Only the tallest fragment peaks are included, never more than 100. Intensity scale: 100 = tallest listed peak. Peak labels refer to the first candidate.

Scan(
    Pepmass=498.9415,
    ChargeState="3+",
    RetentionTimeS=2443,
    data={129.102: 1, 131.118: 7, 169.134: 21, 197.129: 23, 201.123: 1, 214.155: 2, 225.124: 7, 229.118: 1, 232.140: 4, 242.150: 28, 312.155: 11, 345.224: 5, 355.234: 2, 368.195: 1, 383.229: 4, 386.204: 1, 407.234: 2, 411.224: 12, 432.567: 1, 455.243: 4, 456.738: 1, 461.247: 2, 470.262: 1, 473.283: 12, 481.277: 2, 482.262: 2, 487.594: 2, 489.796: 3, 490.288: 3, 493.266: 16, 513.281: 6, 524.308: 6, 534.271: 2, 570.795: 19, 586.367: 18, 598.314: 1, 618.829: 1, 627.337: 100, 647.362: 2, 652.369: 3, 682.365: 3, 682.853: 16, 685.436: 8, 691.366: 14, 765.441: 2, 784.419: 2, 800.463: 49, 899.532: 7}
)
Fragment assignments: 627.337 = y10^2 | 242.150 = b2 | 570.795 = y9^2 | 682.853 = y11-NH3^2 | 493.266 = prec-NH3^3 | 691.366 = y11^2 | 225.124 = b2-NH3 | 513.281 = y8^2 | 682.365 = y11-H2O^2 | 784.419 = y6 | 461.247 = y11^3 | 355.234 = b3 | 214.155 = a2 | 534.271 = y4 | 481.277 = b8^2 | 618.829 = y10-NH3^2 | 456.738 = y7^2 | 470.262 = b4 | 129.102 = y1-H2O | 201.123 = int(ID-CO) | 229.118 = int(ID)
Top hit: LQIDIQHLC[Carbamidomethyl]LNK [firm, 99%]
Precursor mass error: +0.2 ppm
Intensity explained: 52%
Order taken from the database: H7-L8, C9-K12

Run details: Conditions of this sample: run type: standard. MS/MS fragmentation: HCD. These are synthetic peptides, not a digest.